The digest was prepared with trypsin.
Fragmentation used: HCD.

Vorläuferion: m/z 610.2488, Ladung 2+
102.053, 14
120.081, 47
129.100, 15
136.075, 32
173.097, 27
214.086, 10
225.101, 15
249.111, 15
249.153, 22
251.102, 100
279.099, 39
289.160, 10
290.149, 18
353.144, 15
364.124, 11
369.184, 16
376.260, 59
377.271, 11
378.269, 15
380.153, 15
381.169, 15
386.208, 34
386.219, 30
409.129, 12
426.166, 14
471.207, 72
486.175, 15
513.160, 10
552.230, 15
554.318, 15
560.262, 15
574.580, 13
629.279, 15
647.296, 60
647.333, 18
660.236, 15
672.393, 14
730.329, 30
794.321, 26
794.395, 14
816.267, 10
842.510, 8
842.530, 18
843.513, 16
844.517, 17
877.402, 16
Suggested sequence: DYFM[Oxidation]SC[Propionamide]PNR
Estimated confidence: very likely
PTMs: oxidation on M4 and propionamide on C6
Chemical formula: C51H74N14O17S2
Backbone bonds with an ion: 6 of 8
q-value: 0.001
Precursor neutral mass: 1218.483 Da
Order taken from the database: D1-Y2, N8-R9
Marked peaks:
y2 +NR: 289.160
y3 +P: 386.219
y4 +C[Propionamide]: 560.262
y5 +S: 647.296
y6 +M[Oxidation]: 794.321
y7^2 +F: 471.207
b2 +DY: 279.099
b3 +F: 426.166
b5 +M[Oxidation]S: 660.236
y3-NH3: 369.184
y5-H2O: 629.279
y6-CH4SO: 730.329
y7-CH4SO: 877.402
b6-H2O: 816.267
a2: 251.102
immonium F: 120.081
immonium Y: 136.075